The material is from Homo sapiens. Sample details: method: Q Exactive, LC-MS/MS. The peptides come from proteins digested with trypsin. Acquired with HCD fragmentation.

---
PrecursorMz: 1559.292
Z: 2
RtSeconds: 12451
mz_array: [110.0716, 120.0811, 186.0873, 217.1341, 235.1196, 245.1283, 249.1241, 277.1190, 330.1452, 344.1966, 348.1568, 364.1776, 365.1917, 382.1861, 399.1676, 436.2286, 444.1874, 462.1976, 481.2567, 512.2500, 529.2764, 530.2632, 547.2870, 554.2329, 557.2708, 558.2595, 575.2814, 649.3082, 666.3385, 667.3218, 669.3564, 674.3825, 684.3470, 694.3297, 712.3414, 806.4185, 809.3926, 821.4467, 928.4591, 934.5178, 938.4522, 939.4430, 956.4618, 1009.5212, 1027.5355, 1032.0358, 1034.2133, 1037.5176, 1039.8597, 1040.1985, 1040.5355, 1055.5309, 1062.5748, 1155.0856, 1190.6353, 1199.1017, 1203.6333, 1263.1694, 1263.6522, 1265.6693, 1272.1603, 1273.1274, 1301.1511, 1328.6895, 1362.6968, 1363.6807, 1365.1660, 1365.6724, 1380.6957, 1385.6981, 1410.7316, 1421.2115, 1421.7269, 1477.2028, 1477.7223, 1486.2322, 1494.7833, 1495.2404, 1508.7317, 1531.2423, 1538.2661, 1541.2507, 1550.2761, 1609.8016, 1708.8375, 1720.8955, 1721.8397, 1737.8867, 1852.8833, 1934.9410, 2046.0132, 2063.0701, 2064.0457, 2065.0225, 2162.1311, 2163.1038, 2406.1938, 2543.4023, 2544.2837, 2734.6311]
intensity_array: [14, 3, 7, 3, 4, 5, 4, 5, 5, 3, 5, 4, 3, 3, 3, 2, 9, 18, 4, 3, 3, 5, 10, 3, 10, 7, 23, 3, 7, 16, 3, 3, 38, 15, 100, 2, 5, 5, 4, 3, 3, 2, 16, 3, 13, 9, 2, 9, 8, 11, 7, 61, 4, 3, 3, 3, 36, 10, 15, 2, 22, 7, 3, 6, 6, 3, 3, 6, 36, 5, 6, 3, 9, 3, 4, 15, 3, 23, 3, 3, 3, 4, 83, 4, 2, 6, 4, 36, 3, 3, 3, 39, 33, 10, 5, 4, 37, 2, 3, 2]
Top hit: EFANIHPFVPLDQAQGYQQLFRELEK
Confidence: almost certain
Modified residues: none | Formula: C144H213N37O41 | Monoisotopic mass: 3116.5720 Da | Cleavages seen: 21 of 25 | From protein: Glycine dehydrogenase (decarboxylating), mitochondrial (GLDC, P23378) | Taxon: Homo sapiens | Precursor neutral mass: 3116.569 Da | Residues whose order the peaks leave open: P10-L11, A14-Q15, G16-Y17, R22-E23
Labelled peaks: 712.3414 is b6, 1550.2761 is precursor-H2O(2+), 1055.5309 is b9, 2063.0701 is y17, 684.3470 is a6, 1380.6957 is b12, 1203.6333 is y20(2+), 1737.8867 is y14, 575.2814 is b5, 1272.1603 is y21(2+), 462.1976 is b4, 956.4618 is b8, 1486.2322 is b25(2+), 694.3297 is b6-H2O, 1263.6522 is y21-NH3(2+), 110.0716 is imm. H, 1027.5355 is a9, 1263.1694 is y21-H2O(2+), 557.2708 is b5-H2O, 547.2870 is a5, 1421.7269 is b24(2+), 1037.5176 is b9-H2O, 1032.0358 is y17(2+), 444.1874 is b4-H2O, 558.2595 is b5-NH3, 186.0873 is internal-AN, 1410.7316 is y11, 1720.8955 is y14-NH3, 1365.6724 is b23(2+) iso1, 1328.6895 is y22(2+), 1362.6968 is b12-H2O, 245.1283 is internal-PF, 2162.1311 is y18, 348.1568 is b3, 809.3926 is b7, 277.1190 is b2, 821.4467 is y6, 330.1452 is b3-H2O, 1385.6981 is y23(2+), 1477.7223 is b25-NH3(2+), 1609.8016 is y13, 235.1196 is internal-HP, 249.1241 is a2, 481.2567 is internal-HPFV, 1062.5748 is y8, 1421.2115 is y24(2+), 2046.0132 is y17-NH3, 1190.6353 is y9, 120.0811 is imm. F, 674.3825 is y5, 1494.7833 is y25(2+), 1155.0856 is y19(2+), 1852.8833 is y15, 1363.6807 is b12-NH3, 938.4522 is b8-H2O, 669.3564 is internal-PFVPLD, 934.5178 is y7, 217.1341 is internal-PF-CO, 1508.7317 is b13, 365.1917 is internal-NIH, 344.1966 is internal-PFV, 382.1861 is internal-HPF, 1365.1660 is b23(2+), 939.4430 is b8-NH3, 436.2286 is internal-ANIH, 1265.6693 is b11